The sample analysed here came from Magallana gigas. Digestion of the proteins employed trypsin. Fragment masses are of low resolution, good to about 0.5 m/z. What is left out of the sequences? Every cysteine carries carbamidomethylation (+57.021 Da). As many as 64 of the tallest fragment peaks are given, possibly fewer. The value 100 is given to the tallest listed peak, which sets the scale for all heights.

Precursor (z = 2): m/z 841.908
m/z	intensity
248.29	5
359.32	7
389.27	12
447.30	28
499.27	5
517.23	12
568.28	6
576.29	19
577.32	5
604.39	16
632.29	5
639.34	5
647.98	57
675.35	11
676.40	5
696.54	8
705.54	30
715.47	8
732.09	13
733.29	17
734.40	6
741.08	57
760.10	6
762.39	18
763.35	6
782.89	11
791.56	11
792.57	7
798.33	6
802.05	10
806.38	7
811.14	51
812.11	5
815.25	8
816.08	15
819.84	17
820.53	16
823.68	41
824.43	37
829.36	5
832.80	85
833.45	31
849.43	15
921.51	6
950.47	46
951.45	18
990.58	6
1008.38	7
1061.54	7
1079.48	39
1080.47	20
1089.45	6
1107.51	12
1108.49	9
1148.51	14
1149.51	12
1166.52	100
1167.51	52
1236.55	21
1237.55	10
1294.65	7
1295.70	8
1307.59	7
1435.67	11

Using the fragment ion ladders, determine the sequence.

The precursor ion at m/z 841.908 carries charge 2+, so its neutral mass is 1681.801 Da.

The y-ion series, read from the C-terminus, with a start of 19.018 (water plus a proton):
y2 248.29: +229.27 = a gap that could be D + N, or K/Q + T
y4 447.30: +199.01 = a gap that could be A + K/Q
y5 576.29: +128.99 = E
y6 675.35: +99.06 = V
y7 762.39: +87.04 = S
y8 849.43: +87.04 = S
y9 950.47: +101.04 = T
y10 1079.48: +129.01 = E
y11 1166.52: +87.04 = S
y12 1294.65: +128.13 = K/Q
Beyond the last y ion, up to the whole peptide (MH+): 388.16 = a stretch of undetermined residues

Reading from the N-terminal end, the b series starts at a proton (1.007):
b 389.27: +388.26 = a stretch of undetermined residues
b 517.23: +127.96 = K/Q
b 604.39: +87.16 = S
b 733.29: +128.90 = E
b 921.51: +188.22 = a gap that could be G + M, or S + T
b 1008.38: +86.87 = S
b 1107.51: +99.13 = V
b 1236.55: +129.04 = E
b 1307.59: +71.04 = A
b 1435.67: +128.08 = K/Q
MH+ minus water minus the last b ion: 229.13 = a gap that could be D + N, or K/Q + T

These steps get as far as (388.26 Da)(K/Q)SETSSVEA(K/Q)(229.27 Da), leaving the gaps open.

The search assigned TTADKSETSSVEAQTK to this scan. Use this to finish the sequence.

TTAD accounts for the 388.26 gap (calc. 388.159).
TK accounts for the 229.27 gap (calc. 229.143).
The whole peptide comes to 1681.801 Da, against 1681.801 measured.

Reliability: very strong, 99%
Fragment annotation: 248.29 y(2)+, 359.32 y(3)-NH3+, 389.27 b(4)+, 447.30 y(4)+, 499.27 b(5)-H2O+, 517.23 b(5)+, 576.29 y(5)+, 577.32 y(5)+ 13C, 604.39 b(6)+, 647.98 y(12)++, 675.35 y(6)+, 676.40 y(6)+ 13C, 705.54 y(13)++, 732.09 y(14)-H2O++, 733.29 b(7)+, 734.40 b(7)+ 13C, 741.08 y(14)++, 762.39 y(7)+, 763.35 y(7)+ 13C, 791.56 y(15)++, 806.38 a(8)+, 832.80 parent-H2O++, 849.43 y(8)+, 921.51 b(9)+, 950.47 y(9)+, 951.45 y(9)+ 13C, 1008.38 b(10)+, 1061.54 y(10)-H2O+, 1079.48 y(10)+, 1080.47 y(10)+ 13C, 1089.45 b(11)-H2O+, 1107.51 b(11)+, 1108.49 b(11)+ 13C, 1148.51 y(11)-H2O+, 1166.52 y(11)+, 1167.51 y(11)+ 13C, 1236.55 b(12)+, 1237.55 b(12)+ 13C, 1294.65 y(12)+, 1307.59 b(13)+, 1435.67 b(14)+